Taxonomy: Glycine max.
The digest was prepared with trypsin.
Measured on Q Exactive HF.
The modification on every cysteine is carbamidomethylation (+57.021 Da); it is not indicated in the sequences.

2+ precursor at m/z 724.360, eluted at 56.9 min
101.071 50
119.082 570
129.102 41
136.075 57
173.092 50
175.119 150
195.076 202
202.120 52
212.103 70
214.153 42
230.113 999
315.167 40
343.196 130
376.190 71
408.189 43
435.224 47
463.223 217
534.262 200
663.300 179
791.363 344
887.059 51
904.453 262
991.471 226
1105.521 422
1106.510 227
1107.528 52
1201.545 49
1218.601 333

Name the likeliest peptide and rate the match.
TQLNSLQEASGGSR (prob. 99%)

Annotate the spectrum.
* 175.119 = y1
* 376.190 = y4
* 463.223 = y5
* 534.262 = y6
* 663.300 = y7
* 791.363 = y8
* 904.453 = y9
* 991.471 = y10
* 1105.521 = y11
* 1218.601 = y12
* 230.113 = b2
* 343.196 = b3
* 212.103 = b2-H2O
* 202.120 = a2
* 315.167 = internal LNS
* 101.071 = imm(Q)